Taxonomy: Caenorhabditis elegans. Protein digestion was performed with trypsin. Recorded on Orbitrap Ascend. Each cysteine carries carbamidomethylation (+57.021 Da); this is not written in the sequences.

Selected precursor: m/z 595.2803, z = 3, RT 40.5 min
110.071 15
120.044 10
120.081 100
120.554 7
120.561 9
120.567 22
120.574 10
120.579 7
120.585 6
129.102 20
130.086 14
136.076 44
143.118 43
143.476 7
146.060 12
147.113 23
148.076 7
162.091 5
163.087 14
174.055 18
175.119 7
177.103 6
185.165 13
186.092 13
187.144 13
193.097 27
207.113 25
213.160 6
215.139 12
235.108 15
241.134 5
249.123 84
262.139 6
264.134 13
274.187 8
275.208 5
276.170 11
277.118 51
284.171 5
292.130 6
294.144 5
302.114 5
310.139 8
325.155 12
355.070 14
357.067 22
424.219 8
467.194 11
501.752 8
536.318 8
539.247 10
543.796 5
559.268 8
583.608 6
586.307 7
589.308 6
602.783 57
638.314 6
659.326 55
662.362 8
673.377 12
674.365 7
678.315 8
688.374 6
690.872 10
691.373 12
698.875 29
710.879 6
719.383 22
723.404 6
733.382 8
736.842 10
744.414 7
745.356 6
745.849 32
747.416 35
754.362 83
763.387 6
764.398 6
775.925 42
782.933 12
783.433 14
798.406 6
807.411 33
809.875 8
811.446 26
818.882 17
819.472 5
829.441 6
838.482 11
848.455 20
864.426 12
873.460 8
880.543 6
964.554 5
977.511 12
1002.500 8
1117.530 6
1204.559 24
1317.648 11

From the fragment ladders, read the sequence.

The 3+ precursor ion, m/z 595.2803, has neutral mass 1782.819 Da.

y series | from C-terminus | start H2O + H+ (19.018):
y1 147.113: +128.095 = K
y2 275.208: +128.095 = K
y4 536.318: +261.110 = maybe F + N; order not shown
y5 673.377: +137.059 = H
y6 744.414: +71.037 = A
y7 873.460: +129.046 = E
y8 1002.500: +129.040 = E
y9 1117.530: +115.030 = D
y10 1204.559: +87.029 = S
y11 1317.648: +113.089 = L/I
Gap from the last y ion to MH+: 466.18 = an unassigned stretch

Starting from a proton (1.007), the b series reads from the N-terminus:
b2 277.118: +276.111 = maybe E + F; order not shown
b3 467.194: +190.076 = W(+3.99)

Putting the steps together: <276.111>W(kyn)LSDEEAH<261.110>KK. This is not a full sequence. Leu and Ile weigh the same, so both are written L.

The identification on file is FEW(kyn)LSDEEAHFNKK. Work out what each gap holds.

Gap 276.111 -> FE (276.111)
Gap 261.110 -> FN (261.111)
Whole peptide: calculated 1782.821 Da, measured 1782.819.

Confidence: 90%
Interpreted peaks: [(147.113, "y1"), (275.208, "y2"), (536.318, "y4"), (673.377, "y5"), (744.414, "y6"), (873.460, "y7"), (1002.500, "y8"), (501.752, "y8++"), (1117.530, "y9"), (559.268, "y9++"), (1204.559, "y10"), (602.783, "y10++"), (1317.648, "y11"), (659.326, "y11++"), (754.362, "y12++"), (818.882, "y13++"), (277.118, "b2"), (467.194, "b3"), (129.102, "y1-H2O"), (130.086, "y1-NH3"), (745.356, "y12-H2O++"), (745.849, "y12-NH3++"), (809.875, "y13-H2O++"), (249.123, "a2"), (110.071, "H immonium"), (120.081, "F immonium")]